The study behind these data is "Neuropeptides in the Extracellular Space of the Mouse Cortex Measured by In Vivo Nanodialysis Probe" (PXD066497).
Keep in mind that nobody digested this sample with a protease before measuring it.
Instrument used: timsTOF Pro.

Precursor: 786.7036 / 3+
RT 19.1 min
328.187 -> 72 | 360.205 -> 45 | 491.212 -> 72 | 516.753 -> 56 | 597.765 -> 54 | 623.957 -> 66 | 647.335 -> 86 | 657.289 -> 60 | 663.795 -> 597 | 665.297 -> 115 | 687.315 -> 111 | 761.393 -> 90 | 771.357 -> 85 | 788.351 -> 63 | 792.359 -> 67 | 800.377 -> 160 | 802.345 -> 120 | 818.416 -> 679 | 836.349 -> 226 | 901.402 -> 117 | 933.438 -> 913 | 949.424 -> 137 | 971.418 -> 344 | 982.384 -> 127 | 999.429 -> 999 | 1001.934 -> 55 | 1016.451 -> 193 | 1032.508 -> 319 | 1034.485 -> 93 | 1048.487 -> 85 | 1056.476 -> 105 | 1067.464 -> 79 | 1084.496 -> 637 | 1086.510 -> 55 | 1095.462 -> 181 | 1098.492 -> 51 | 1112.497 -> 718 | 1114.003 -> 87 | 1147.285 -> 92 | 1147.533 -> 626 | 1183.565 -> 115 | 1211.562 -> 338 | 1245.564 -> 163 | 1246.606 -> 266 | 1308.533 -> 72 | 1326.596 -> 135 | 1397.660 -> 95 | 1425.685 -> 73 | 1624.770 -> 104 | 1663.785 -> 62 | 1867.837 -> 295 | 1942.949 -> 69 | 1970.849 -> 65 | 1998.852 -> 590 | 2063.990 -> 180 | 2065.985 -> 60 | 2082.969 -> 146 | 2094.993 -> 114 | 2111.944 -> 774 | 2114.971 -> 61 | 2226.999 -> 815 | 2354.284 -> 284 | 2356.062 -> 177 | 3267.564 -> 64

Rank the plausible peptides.
YEESRGNYLVDVDGNRMLDL, 99%

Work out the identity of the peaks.
m/z 328.187: internal LVD
m/z 360.205: y3
m/z 491.212: b8-H2O++
m/z 516.753: y9++
m/z 597.765: b10-NH3++
m/z 663.795: b11++
m/z 761.393: y6
m/z 818.416: y7
m/z 836.349: b7
m/z 933.438: y8
m/z 982.384: b8-NH3
m/z 1032.508: y9
m/z 1056.476: b18++
m/z 1084.496: a9
m/z 1095.462: b9-NH3
m/z 1112.497: b9
m/z 1114.003: b19++
m/z 1147.533: y10
m/z 1183.565: a10
m/z 1211.562: b10
m/z 1246.606: y11
m/z 1326.596: b11
m/z 1867.837: b16
m/z 2065.985: y18
m/z 2111.944: b18
m/z 2226.999: b19

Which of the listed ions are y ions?
y3, y6, y7, y8, y9, y10, y11 and y18.

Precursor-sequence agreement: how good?
The theoretical value, m/z 786.7059, yields a relative error of -2.9 ppm.

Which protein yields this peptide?
4-aminobutyrate aminotransferase, mitochondrial (Abat, P61922), residues 77 to 96.